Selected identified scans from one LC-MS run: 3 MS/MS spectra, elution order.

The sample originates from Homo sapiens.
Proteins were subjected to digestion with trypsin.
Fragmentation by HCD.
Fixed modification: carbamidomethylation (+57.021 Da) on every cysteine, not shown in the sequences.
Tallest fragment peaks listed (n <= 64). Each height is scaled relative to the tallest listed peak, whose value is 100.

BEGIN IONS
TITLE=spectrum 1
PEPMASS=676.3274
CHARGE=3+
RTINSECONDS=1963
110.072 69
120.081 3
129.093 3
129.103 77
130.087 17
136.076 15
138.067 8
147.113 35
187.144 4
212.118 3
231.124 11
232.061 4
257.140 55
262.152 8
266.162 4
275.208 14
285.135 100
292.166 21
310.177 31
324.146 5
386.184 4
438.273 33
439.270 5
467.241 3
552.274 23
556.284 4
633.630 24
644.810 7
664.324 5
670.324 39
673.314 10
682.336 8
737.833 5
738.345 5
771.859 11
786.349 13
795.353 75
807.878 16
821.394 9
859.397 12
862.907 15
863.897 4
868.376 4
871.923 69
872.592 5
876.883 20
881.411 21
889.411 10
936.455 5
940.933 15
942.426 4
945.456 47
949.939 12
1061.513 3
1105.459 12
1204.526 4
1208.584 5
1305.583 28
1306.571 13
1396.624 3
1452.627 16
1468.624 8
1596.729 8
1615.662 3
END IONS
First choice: HFTVAQNERFDEDYKK (prob. 99%)
Calculated monoisotopic mass: 2025.9545 Da
Intensity explained: 71%
Precursor neutral mass: 2025.960 Da
Residues whose order the peaks leave open: Q6-D11
Marked peaks: Imm-H = 110.072, Imm-F = 120.081, y1-H2O = 129.103, y1-NH3 = 130.087, Imm-Y = 136.076, y1 = 147.113, a2 = 257.140, y2 = 275.208, b2 = 285.135, internal YK = 292.166, b3 = 386.184, y3 = 438.273, b4-H2O = 467.241, b5 = 556.284, y5-H2O = 664.324, prec-H2O^3 = 670.324, b11^2 = 673.314, y5 = 682.336, b12^2 = 737.833, y12^2 = 771.859, b13-H2O^2 = 786.349, b13^2 = 795.353, y13^2 = 821.394, y14-H2O^2 = 862.907, b14-NH3^2 = 868.376, y14^2 = 871.923, b14^2 = 876.883, y15-H2O^2 = 936.455, b15^2 = 940.933, y15^2 = 945.456

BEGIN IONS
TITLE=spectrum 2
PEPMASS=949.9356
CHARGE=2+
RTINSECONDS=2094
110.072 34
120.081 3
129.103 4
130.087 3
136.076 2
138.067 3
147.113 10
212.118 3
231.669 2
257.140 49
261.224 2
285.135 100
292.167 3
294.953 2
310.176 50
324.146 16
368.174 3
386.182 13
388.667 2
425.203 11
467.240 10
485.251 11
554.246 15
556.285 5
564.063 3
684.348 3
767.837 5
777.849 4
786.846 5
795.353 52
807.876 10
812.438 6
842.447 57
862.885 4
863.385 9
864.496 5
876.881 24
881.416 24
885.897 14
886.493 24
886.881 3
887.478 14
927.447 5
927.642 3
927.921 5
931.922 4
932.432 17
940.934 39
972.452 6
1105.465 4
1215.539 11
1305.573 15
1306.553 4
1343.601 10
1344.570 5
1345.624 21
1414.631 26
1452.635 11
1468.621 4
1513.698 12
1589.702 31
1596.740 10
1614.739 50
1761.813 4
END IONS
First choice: HFTVAQNERFDEDYK (prob. 99%)
Calculated monoisotopic mass: 1897.8595 Da
Intensity explained: 72%
Precursor neutral mass: 1897.857 Da
Residues whose order the peaks leave open: N7-E8, R9-D11
Marked peaks: Imm-H = 110.072, Imm-F = 120.081, y1-H2O = 129.103, y1-NH3 = 130.087, Imm-Y = 136.076, y1 = 147.113, a2 = 257.140, b2 = 285.135, y2-H2O = 292.167, y2 = 310.176, b3-H2O = 368.174, b3 = 386.182, y3 = 425.203, b4-H2O = 467.240, b4 = 485.251, y4 = 554.246, b5 = 556.285, b6 = 684.348, b13-NH3^2 = 786.846, b13^2 = 795.353, y13^2 = 807.876, b14^2 = 876.881, y14^2 = 881.416, prec-H2O^2 = 940.934, y7 = 972.452, y9 = 1215.539, y10 = 1343.601, b11 = 1345.624, y11 = 1414.631, y12 = 1513.698, b13 = 1589.702, y13-H2O = 1596.740, y13 = 1614.739, y14 = 1761.813

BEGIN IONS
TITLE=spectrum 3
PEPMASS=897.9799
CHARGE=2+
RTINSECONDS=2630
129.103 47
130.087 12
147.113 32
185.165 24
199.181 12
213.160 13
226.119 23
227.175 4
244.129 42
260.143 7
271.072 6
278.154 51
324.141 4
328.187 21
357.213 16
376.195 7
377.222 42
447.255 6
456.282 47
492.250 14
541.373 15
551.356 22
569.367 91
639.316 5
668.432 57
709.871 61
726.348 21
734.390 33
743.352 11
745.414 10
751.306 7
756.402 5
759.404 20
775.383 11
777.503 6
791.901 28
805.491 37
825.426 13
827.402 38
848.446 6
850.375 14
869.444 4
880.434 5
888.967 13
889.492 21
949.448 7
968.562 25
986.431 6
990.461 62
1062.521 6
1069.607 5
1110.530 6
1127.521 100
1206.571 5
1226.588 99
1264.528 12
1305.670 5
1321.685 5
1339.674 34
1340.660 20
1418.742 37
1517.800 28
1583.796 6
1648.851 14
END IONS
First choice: VLDKIVHYTSFDVMK (prob. 99%)
Calculated monoisotopic mass: 1793.9386 Da
Intensity explained: 84%
Precursor neutral mass: 1793.945 Da
Residues whose order the peaks leave open: none
Marked peaks: y1-H2O = 129.103, y1-NH3 = 130.087, y1 = 147.113, a2 = 185.165, b2 = 213.160, internal DK = 244.129, y2-H2O = 260.143, y2 = 278.154, b3 = 328.187, internal LDK = 357.213, y3 = 377.222, b4 = 456.282, y4 = 492.250, a5 = 541.373, b5-H2O = 551.356, b5 = 569.367, y5 = 639.316, b6 = 668.432, b12^2 = 709.871, y6 = 726.348, y12^2 = 734.390, b13^2 = 759.404, a7 = 777.503, y13^2 = 791.901, b7 = 805.491, y7 = 827.402, y14^2 = 848.446, prec-H2O^2 = 888.967, b8 = 968.562, y8 = 990.461, b9 = 1069.607, y9 = 1127.521, y10 = 1226.588, y11 = 1339.674, b12 = 1418.742, b13 = 1517.800, b14 = 1648.851